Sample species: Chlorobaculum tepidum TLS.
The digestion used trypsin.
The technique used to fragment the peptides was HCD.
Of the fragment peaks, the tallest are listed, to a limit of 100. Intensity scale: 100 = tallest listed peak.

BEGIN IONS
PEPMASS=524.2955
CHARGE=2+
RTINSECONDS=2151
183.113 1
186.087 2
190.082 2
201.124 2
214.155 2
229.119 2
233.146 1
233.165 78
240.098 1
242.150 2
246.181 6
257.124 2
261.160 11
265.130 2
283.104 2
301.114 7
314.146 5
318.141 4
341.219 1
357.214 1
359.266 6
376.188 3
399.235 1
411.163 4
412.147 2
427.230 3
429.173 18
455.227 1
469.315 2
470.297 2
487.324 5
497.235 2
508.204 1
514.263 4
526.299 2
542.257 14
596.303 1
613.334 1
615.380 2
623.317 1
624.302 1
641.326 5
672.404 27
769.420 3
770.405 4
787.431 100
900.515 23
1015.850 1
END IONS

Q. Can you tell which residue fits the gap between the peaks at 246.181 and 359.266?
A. Gap: 113.085 | Match: leucine or isoleucine (L/I) | Residue mass: 113.084

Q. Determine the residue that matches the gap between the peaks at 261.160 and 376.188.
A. Difference 115.028, in line with aspartate (D) (residue mass 115.027).

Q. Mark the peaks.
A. 246.181: y2 +VK, 359.266: y3 +I, 487.324: y4 +Q, 615.380: y5 +Q, 672.404: y6 +G, 787.431: y7 +D, 900.515: y8 +L, 261.160: b2 +FL, 376.188: b3 +D, 469.315: y4-H2O, 470.297: y4-NH3, 769.420: y7-H2O, 770.405: y7-NH3, 233.165: a2, 186.087: internal GQ, 201.124: internal LD-CO, 214.155: internal QI-CO, 229.119: internal LD, 242.150: internal QI, 257.124: internal QQ, 301.114: internal DGQ, 314.146: internal GQQ, 341.219: internal QIV, 427.230: internal GQQI, 429.173: internal DGQQ

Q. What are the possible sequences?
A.
  FLDGQQIVK 99%